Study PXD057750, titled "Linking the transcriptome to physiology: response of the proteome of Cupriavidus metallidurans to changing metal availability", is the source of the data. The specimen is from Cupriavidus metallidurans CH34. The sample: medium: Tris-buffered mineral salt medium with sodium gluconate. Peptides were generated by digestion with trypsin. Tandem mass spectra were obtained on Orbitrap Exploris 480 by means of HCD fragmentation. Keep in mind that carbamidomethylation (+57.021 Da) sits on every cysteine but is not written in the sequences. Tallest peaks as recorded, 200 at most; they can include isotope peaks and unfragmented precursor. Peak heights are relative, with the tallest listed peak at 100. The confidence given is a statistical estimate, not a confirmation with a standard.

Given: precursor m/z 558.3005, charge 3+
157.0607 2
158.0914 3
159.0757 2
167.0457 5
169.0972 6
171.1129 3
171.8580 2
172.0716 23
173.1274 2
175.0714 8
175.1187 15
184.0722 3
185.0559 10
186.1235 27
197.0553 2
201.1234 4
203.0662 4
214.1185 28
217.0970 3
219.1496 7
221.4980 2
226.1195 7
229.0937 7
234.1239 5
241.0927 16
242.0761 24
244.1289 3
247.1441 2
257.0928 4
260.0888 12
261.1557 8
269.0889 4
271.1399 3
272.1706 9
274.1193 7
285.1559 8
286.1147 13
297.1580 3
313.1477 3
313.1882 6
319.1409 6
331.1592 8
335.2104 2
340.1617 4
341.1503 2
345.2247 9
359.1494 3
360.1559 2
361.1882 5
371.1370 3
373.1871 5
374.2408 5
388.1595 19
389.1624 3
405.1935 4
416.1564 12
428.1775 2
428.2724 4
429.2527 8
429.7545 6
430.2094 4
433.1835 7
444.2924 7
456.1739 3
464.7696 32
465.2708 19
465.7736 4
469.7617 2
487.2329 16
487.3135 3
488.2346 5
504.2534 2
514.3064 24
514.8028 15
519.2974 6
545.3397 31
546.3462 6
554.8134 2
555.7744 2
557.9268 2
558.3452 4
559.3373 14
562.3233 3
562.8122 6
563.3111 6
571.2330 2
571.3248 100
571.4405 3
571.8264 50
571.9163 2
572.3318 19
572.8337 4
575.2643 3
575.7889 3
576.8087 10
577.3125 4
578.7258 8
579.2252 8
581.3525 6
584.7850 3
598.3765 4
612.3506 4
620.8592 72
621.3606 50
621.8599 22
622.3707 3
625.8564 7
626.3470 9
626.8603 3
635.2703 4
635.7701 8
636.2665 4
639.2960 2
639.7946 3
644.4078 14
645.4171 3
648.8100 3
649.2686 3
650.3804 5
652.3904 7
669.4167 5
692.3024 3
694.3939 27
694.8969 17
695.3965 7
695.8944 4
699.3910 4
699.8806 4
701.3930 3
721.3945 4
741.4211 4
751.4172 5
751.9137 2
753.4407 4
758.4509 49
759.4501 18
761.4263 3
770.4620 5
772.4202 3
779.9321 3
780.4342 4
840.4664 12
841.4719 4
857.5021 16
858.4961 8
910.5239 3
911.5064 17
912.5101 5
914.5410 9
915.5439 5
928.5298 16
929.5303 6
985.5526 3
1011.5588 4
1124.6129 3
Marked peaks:
158.0914 → y1-NH3
159.0757 → internal-AS
171.1129 → internal-VA
172.0716 → b3
175.1187 → y1
186.1235 → internal-VN-CO
214.1185 → internal-VN
219.1496 → internal-FV-CO
229.0937 → internal-GGN
247.1441 → internal-FV
269.0889 → b4-NH3
272.1706 → y2
285.1559 → internal-NVA
286.1147 → b4
313.1882 → internal-VNV
319.1409 → internal-GNF
331.1592 → internal-ASTA
335.2104 → y6++
361.1882 → internal-NFV
416.1564 → b5-NH3
428.2724 → y3
429.2527 → y8++
429.7545 → y8++ isotope
433.1835 → b5
464.7696 → y9++
465.2708 → y9++ isotope
465.7736 → y9++ 2nd isotope
514.3064 → y10++
562.3233 → y11-H2O++
562.8122 → y11-NH3++
563.3111 → y11-NH3++ isotope
571.3248 → y11++
571.8264 → y11++ isotope
572.3318 → y11++ 2nd isotope
572.8337 → y11++ 3rd isotope
581.3525 → y5-NH3
598.3765 → y5
612.3506 → y12-NH3++
620.8592 → y12++
621.3606 → y12++ isotope
621.8599 → y12++ 2nd isotope
652.3904 → y6-NH3
669.4167 → y6
694.3939 → y13++
694.8969 → y13++ isotope
695.3965 → y13++ 2nd isotope
695.8944 → y13++ 3rd isotope
751.4172 → y14++
751.9137 → y14++ isotope
753.4407 → y7-NH3
770.4620 → y7
779.9321 → y15++
780.4342 → y15++ isotope
840.4664 → y8-NH3
841.4719 → y8-NH3 isotope
857.5021 → y8
910.5239 → y9-H2O
911.5064 → y9-NH3
912.5101 → y9-NH3 isotope
928.5298 → y9
929.5303 → y9 isotope
1124.6129 → y11-NH3
Candidates, best first: {"GGGNFVNVASTAGIRPR": 0.99}
Molecular formula: C71H117N25O22
Error: -0.5 ppm
Matched intensity: 58%
Cleavages seen: 14 of 16
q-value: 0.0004
Order taken from the database: G13-I14